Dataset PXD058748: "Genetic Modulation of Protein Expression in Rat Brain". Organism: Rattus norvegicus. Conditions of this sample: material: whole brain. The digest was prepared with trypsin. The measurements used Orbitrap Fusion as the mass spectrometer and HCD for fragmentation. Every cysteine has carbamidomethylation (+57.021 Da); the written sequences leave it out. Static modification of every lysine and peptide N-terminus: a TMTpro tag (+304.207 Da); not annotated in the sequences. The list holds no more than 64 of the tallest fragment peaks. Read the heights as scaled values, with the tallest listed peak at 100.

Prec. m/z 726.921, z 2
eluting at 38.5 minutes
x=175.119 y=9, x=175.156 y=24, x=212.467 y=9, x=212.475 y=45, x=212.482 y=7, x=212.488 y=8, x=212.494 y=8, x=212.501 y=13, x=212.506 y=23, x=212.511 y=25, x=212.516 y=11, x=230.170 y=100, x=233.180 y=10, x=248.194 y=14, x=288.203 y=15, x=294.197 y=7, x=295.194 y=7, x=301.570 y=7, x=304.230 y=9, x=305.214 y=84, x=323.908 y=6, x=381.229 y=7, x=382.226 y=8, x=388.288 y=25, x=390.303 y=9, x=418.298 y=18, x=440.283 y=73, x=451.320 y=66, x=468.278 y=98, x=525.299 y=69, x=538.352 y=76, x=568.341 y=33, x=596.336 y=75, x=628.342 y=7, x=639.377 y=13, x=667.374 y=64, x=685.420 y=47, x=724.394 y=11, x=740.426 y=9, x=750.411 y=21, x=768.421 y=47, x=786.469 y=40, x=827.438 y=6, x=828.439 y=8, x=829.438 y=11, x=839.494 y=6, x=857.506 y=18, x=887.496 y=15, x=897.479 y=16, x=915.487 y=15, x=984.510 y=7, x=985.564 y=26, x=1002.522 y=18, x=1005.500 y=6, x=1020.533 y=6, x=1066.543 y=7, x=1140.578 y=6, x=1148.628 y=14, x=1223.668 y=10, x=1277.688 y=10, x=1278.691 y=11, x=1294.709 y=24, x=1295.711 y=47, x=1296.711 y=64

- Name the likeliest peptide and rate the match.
  YGAATFSK (99%)

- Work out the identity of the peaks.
  * 305.214 = tag ion
* 440.283 = a1
* 451.320 = y1
* 468.278 = b1
* 525.299 = b2
* 538.352 = y2
* 568.341 = a3
* 596.336 = b3
* 639.377 = a4
* 667.374 = b4
* 685.420 = y3
* 740.426 = a5
* 750.411 = b5-H2O
* 768.421 = b5
* 786.469 = y4
* 839.494 = y5-H2O
* 857.506 = y5
* 887.496 = a6
* 897.479 = b6-H2O
* 915.487 = b6
* 984.510 = b7-H2O
* 985.564 = y7
* 1002.522 = b7

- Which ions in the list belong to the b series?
  b1, b2, b3, b4, b5, b6 and b7.

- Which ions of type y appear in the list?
  y1, y2, y3, y4, y5 and y7.